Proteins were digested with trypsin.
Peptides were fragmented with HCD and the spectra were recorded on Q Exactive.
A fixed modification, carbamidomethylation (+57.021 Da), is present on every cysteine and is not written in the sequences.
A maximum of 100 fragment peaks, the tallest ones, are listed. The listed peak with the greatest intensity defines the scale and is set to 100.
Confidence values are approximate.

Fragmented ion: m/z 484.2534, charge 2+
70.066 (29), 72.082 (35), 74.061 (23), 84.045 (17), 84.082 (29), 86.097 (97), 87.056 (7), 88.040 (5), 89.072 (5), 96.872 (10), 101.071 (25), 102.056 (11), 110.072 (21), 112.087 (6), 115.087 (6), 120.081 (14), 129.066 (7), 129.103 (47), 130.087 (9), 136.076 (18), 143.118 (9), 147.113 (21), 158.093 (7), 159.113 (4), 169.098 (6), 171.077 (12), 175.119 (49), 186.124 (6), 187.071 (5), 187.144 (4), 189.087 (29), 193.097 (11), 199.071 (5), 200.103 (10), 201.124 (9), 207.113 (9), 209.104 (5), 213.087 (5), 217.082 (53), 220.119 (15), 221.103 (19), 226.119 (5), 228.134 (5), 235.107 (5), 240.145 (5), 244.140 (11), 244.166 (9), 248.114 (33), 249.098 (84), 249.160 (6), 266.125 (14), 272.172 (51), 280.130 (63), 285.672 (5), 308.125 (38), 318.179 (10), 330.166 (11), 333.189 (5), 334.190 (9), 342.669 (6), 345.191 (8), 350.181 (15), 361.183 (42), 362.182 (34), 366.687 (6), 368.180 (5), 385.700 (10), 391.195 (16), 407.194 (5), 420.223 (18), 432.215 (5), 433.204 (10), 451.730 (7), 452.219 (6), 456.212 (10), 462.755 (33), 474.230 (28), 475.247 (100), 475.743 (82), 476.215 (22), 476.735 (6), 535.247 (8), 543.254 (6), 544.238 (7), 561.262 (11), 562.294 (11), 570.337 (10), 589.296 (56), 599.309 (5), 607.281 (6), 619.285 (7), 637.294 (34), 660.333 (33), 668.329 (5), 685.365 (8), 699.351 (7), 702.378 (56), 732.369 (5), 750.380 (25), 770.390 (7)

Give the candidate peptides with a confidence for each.
QHIIDGER
Confidence: firm, 99%
Could also be: n/a

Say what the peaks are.
* 84.045 = immonium E-H2O
* 86.097 = immonium L/I
* 88.040 = immonium D
* 101.071 = a1
* 102.056 = immonium E
* 110.072 = immonium H
* 112.087 = immonium R-NH3
* 158.093 = y1-NH3
* 175.119 = y1
* 187.071 = internal GE
* 248.114 = b2-H2O
* 249.098 = b2-NH3
* 266.125 = b2
* 361.183 = y3
* 362.182 = b3-NH3
* 420.223 = y7^2
* 475.247 = p-H2O^2
* 475.743 = p-NH3^2
* 476.215 = y4
* 589.296 = y5
* 702.378 = y6